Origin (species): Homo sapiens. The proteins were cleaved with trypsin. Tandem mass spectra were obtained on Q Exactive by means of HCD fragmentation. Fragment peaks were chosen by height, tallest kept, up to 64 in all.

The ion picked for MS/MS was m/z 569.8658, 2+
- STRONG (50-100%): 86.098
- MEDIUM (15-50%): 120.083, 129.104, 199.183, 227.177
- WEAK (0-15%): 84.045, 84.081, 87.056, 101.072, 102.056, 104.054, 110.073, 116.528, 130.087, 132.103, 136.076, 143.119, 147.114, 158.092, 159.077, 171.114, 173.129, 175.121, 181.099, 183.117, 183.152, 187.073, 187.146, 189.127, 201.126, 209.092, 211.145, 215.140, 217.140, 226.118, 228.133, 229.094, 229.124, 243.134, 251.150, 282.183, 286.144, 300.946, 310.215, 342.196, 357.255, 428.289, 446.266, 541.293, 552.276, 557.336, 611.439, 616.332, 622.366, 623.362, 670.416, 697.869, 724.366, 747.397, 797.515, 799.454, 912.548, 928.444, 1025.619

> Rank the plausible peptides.
* ILLELEAPLK, probability 99%

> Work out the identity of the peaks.
86.098 Imm-L/I | 199.183 a2 | 227.177 b2 | 129.104 y1-18 | 912.548 y8 | 183.152 int. PL-28 | 799.454 y7 | 84.081 Imm-K-17 | 215.140 int. LE-28 | 147.114 y1 | 357.255 y3 | 670.416 y6 | 211.145 int. PL | 1025.619 y9 | 428.289 y4 | 84.045 Imm-E-18 | 102.056 Imm-E | 130.087 y1-17 | 557.336 y5 | 243.134 int. LE | 282.183 int. APL

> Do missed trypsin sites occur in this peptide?
None.

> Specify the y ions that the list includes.
y1, y3, y4, y5, y6, y7, y8 and y9.

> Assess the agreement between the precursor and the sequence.
Expected m/z 569.8577; deviation +14.2 ppm.

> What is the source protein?
Serine/threonine-protein phosphatase PP1-alpha catalytic subunit (PPP1CA, P62136), residues 51 to 60; the same sequence is also encoded elsewhere (other genes: 2).